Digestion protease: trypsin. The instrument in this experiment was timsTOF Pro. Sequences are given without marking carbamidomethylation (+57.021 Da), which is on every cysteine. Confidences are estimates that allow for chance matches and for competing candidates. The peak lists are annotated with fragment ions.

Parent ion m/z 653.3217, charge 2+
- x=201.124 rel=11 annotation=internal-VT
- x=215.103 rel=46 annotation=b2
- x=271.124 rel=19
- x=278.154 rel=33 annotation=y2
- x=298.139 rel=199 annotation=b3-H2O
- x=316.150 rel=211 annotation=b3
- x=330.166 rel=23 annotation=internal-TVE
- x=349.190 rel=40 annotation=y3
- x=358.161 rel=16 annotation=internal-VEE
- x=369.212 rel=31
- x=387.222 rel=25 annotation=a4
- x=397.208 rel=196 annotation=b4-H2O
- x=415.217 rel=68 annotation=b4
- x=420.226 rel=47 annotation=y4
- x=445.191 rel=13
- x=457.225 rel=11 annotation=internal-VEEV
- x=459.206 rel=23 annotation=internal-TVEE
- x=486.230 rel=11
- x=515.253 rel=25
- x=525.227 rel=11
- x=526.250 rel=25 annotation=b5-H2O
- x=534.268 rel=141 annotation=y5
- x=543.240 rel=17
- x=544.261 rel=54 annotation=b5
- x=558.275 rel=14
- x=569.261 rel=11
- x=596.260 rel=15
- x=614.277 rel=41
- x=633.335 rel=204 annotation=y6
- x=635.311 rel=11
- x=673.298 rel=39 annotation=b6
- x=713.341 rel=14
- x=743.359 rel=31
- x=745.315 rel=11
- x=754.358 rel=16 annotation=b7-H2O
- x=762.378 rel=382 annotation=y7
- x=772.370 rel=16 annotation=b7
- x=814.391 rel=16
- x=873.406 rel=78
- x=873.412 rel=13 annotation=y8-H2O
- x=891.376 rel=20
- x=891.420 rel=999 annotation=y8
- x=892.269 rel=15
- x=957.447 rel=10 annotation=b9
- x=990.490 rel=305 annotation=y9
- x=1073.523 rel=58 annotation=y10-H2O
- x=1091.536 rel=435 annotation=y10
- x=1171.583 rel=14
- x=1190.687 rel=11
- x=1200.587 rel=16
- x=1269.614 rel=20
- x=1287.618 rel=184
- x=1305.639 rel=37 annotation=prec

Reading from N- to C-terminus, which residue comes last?
Residue: lysine (K).

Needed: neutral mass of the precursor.
1304.629 Da, the result of (m/z minus 1.00728) times 2.

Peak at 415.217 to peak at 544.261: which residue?
The peaks are 129.044 apart, matching glutamate (E) with residue mass 129.043.

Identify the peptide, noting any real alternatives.
DVTVEEVNAAMK - 0.99

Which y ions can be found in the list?
y2, y3, y4, y5, y6, y7, y8, y9 and y10.

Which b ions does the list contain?
b2, b3, b4, b5, b6, b7 and b9.

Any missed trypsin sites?
No missed sites.

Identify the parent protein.
Glyceraldehyde-3-phosphate dehydrogenase (Amuc_1417, B2UKW7), residues 250 to 261.